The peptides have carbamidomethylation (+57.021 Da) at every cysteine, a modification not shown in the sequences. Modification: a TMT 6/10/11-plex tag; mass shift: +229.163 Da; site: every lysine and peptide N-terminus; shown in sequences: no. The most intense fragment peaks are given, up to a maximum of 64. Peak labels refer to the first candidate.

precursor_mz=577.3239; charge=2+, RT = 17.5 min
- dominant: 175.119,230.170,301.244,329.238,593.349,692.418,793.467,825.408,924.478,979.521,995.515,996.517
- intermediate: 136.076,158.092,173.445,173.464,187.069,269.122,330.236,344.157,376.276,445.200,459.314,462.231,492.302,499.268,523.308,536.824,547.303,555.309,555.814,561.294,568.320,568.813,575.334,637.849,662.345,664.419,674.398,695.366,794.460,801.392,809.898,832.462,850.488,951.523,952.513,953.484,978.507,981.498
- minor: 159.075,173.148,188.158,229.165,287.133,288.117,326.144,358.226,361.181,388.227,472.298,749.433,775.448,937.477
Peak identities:
y1: 175.119
y3: 361.181
y4: 462.231
y5: 561.294
y6: 662.345
y7: 825.408
b1: 329.238
b2: 492.302
b3: 593.349
b4: 692.418
b5: 793.467
b6: 850.488
b7: 979.521
y1-17: 158.092
y2-17: 287.133
y3-17: 344.157
y4-17: 445.200
b3-18: 575.334
b4-18: 674.398
b5-18: 775.448
a1: 301.244
a4: 664.419
precursor-18^2+: 568.320
precursor-17^2+: 568.813
TG internal: 159.075
GE internal: 187.069
TGE internal: 288.117
imm Y: 136.076
tag ion: 230.170
Peptide call: VYTVTGER (0.99)
Calculated mass: 1152.6342 Da | Mass error: -0.8 ppm | Explained intensity: 57% | Measured neutral mass: 1152.633 Da

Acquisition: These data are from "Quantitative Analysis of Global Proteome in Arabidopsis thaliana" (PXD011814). The sample comes from Arabidopsis thaliana. Sample details: material: seedling. Enzyme used for proteolysis: trypsin. Setup: Q Exactive, HCD.